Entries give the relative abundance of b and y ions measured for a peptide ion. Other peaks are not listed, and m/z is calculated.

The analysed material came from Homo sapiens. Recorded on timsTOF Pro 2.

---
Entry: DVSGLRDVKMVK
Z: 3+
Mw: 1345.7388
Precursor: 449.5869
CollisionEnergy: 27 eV
peaks:
  246.181: 359  # y2
  302.696: 453  # y5²⁺
  359.156: 999  # b4
  438.260: 515  # y7²⁺
  505.317: 624  # y4
  523.313: 343  # y9²⁺
  551.290: 328  # b10²⁺
  566.829: 609  # y10²⁺
  604.385: 796  # y5
  628.341: 749  # b6
  743.368: 343  # b7

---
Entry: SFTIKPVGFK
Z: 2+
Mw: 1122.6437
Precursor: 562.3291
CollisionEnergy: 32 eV
peaks:
  235.108: 531  # b2
  294.181: 773  # y2
  336.155: 343  # b3
  351.203: 101  # y3
  450.271: 468  # y4
  547.324: 999  # y5
  674.387: 203  # b6
  675.419: 320  # y6
  788.503: 187  # y7
  830.477: 219  # b8
  889.551: 320  # y8

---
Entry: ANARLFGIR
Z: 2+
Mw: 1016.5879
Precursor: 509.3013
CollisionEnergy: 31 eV
peaks:
  257.124: 397  # b3
  345.224: 301  # y3
  413.226: 614  # b4
  492.293: 999  # y4
  526.310: 541  # b5
  605.377: 915  # y5
  673.378: 325  # b6
  730.399: 710  # b7
  843.484: 120  # b8

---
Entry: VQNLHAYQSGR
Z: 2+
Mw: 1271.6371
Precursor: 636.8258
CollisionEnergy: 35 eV
peaks:
  228.134: 139  # b2
  342.177: 544  # b3
  447.231: 847  # y4
  455.261: 253  # b4
  592.320: 126  # b5
  610.294: 746  # y5
  663.357: 139  # b6
  681.331: 999  # y6
  818.390: 126  # y7
  826.421: 329  # b7
  931.474: 291  # y8
  1045.517: 619  # y9
  1173.576: 126  # y10

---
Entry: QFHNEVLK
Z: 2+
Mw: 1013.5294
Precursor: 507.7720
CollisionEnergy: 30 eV
peaks:
  260.197: 722  # y2
  413.193: 999  # b3
  488.308: 301  # y4
  602.351: 265  # y5
  656.279: 241  # b5
  739.410: 541  # y6
  755.347: 120  # b6

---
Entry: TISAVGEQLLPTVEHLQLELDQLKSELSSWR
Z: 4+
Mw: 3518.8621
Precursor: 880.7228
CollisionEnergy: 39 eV
peaks:
  215.139: 648  # b2
  302.171: 110  # b3
  373.208: 790  # b4
  448.230: 538  # y3
  472.277: 110  # b5
  529.298: 823  # b6
  535.262: 110  # y4
  617.333: 285  # y10²⁺
  648.346: 461  # y5
  658.341: 121  # b7
  777.389: 263  # y6
  786.399: 121  # b8
  788.422: 274  # b15²⁺
  852.452: 648  # y14²⁺
  864.421: 736  # y7
  916.481: 626  # y15²⁺
  973.023: 110  # y16²⁺
  992.516: 296  # y8
  1086.599: 516  # b20²⁺
  1106.074: 395  # y18²⁺
  1155.608: 154  # y19²⁺
  1206.132: 307  # y20²⁺
  1233.659: 263  # y10
  1254.658: 999  # y21²⁺
  1311.200: 955  # y22²⁺
  1367.742: 395  # y23²⁺
  1524.804: 263  # y26²⁺
  1590.812: 220  # y13

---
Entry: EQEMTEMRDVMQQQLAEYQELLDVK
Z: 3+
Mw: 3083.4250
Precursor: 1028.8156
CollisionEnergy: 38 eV
peaks:
  246.181: 348  # y2
  361.208: 318  # y3
  387.151: 530  # b3
  568.795: 999  # y9²⁺
  587.376: 848  # y5
  716.419: 424  # y6
  818.842: 590  # b13²⁺
  844.477: 530  # y7
  882.871: 620  # b14²⁺
  939.413: 969  # b15²⁺
  974.932: 151  # b16²⁺
  1007.541: 151  # y8
  1136.583: 379  # y9
  1185.014: 454  # b19²⁺
  1207.620: 151  # y10
  1249.535: 560  # b20²⁺
  1306.077: 500  # b21²⁺
  1320.705: 454  # y11
  1414.169: 787  # y23²⁺
  1469.667: 394  # b24²⁺
  1508.618: 848  # b12

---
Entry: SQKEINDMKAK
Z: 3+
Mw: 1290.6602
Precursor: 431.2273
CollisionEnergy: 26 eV
peaks:
  346.245: 533  # y3
  473.235: 826  # b4
  477.285: 932  # y4
  538.792: 306  # y9²⁺
  592.312: 133  # y5
  706.355: 999  # y6
  815.389: 293  # b7
  819.439: 146  # y7
  948.482: 400  # y8

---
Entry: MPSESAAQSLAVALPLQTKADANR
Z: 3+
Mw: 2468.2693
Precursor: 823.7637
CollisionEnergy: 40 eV
peaks:
  229.101: 378  # b2
  360.199: 558  # y3
  445.175: 225  # b4
  452.236: 603  # y8²⁺
  475.226: 90  # y4
  508.778: 180  # y9²⁺
  546.263: 243  # y5
  557.304: 999  # y10²⁺
  603.244: 279  # b6
  613.846: 261  # y11²⁺
  649.365: 225  # y12²⁺
  674.281: 144  # b7
  674.358: 180  # y6
  698.899: 846  # y13²⁺
  734.418: 477  # y14²⁺
  775.406: 198  # y7
  790.960: 576  # y15²⁺
  802.340: 252  # b8
  834.476: 432  # y16²⁺
  889.372: 216  # b9
  898.505: 90  # y17²⁺
  903.464: 252  # y8
  1002.456: 486  # b10
  1013.058: 504  # y20²⁺
  1016.548: 396  # y9
  1073.493: 423  # b11
  1077.579: 315  # y21²⁺
  1113.601: 396  # y10
  1169.622: 234  # y23²⁺
  1172.562: 225  # b12
  1226.685: 261  # y11
  1243.599: 189  # b13
  1297.722: 252  # y12

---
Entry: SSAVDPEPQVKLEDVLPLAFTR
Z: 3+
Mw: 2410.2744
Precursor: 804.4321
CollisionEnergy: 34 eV
peaks:
  246.108: 457  # b3
  345.177: 827  # b4
  352.708: 324  # y6²⁺
  409.250: 271  # y7²⁺
  423.235: 576  # y3
  460.204: 840  # b5
  494.272: 331  # y4
  607.356: 139  # y5
  626.333: 357  # b12²⁺
  686.299: 73  # b7
  690.854: 291  # b13²⁺
  701.409: 152  # y12²⁺
  704.409: 933  # y6
  748.367: 417  # b14²⁺
  783.352: 225  # b8
  797.902: 73  # b15²⁺
  814.972: 337  # y14²⁺
  817.493: 291  # y7
  863.499: 278  # y15²⁺
  916.561: 199  # y8
  928.020: 152  # y16²⁺
  976.546: 999  # y17²⁺
  1010.479: 73  # b10
  1031.588: 258  # y9
  1034.060: 390  # y18²⁺
  1083.594: 278  # y19²⁺
  1119.089: 457  # b21²⁺
  1119.112: 179  # y20²⁺
  1138.574: 79  # b11
  1160.631: 185  # y10
  1162.628: 265  # y21²⁺
  1251.658: 73  # b12
  1273.715: 159  # y11
  1380.701: 73  # b13
  1401.810: 291  # y12
  1594.796: 172  # b15

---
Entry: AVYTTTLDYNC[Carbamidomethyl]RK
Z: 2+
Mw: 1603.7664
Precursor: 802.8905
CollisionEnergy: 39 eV
peaks:
  303.214: 368  # y2
  334.176: 999  # b3
  435.224: 543  # b4
  536.271: 438  # b5
  577.287: 175  # y4
  637.319: 193  # b6
  740.351: 999  # y5
  855.378: 929  # y6
  865.430: 719  # b8
  968.462: 386  # y7
  1069.510: 438  # y8
  1170.557: 964  # y9
  1271.605: 508  # y10
  1434.668: 631  # y11
  1458.668: 806  # b12

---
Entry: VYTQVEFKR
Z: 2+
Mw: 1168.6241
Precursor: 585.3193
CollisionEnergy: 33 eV
peaks:
  263.139: 919  # b2
  450.282: 999  # y3
  492.245: 240  # b4
  579.325: 200  # y4
  678.393: 559  # y5
  806.452: 460  # y6
  907.500: 699  # y7
  1070.563: 220  # y8

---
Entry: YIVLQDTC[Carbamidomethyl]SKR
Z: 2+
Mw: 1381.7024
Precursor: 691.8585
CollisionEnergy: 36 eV
peaks:
  277.155: 879  # b2
  376.223: 608  # b3
  390.246: 391  # y3
  550.277: 109  # y4
  651.324: 977  # y5
  766.351: 749  # y6
  894.410: 608  # y7
  1007.494: 999  # y8
  1106.562: 119  # y9

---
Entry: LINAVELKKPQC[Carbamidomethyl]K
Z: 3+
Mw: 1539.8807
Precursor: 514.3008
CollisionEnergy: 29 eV
peaks:
  307.143: 999  # y2
  330.679: 744  # y5²⁺
  435.202: 795  # y3
  451.268: 683  # y7²⁺
  511.324: 275  # b5
  515.789: 907  # y8²⁺
  532.255: 235  # y4
  565.324: 836  # y9²⁺
  600.842: 714  # y10²⁺
  640.366: 255  # b6
  657.864: 265  # y11²⁺
  660.350: 918  # y5
  714.406: 112  # y12²⁺
  788.445: 316  # y6
  901.529: 265  # y7
  1030.571: 560  # y8
  1129.640: 102  # y9
  1200.677: 102  # y10